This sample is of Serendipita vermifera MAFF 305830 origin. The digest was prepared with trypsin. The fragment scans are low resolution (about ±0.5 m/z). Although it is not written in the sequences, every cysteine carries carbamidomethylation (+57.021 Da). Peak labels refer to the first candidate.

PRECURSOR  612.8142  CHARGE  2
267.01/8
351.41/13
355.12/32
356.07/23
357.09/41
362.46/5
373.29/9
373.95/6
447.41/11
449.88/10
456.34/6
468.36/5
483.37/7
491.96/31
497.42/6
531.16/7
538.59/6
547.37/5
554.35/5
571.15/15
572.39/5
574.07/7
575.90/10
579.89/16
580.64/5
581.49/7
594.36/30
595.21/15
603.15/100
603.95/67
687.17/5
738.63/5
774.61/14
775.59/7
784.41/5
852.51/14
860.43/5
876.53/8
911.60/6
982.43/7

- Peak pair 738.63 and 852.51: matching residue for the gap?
  Between the peaks lies a gap of 113.88, matching asparagine (N), for which the residue mass is 114.04.

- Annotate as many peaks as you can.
  373.29: y3+, 447.41: y8-H2O++, 456.34: y8++, 491.96: y9++, 738.63: b7+, 774.61: y7+, 775.59: y7+ iso1, 852.51: b8+, 911.60: y8+, 982.43: y9+

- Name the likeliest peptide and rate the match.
  LEAHSSLNPEK, very high

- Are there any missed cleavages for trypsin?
  None were missed.

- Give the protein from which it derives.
  Voltage-dependent ion-selective channel (M408DRAFT_69877, A0A0C2WQD4), residues 101 to 111.

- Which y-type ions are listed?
  y3, y7, y8 and y9.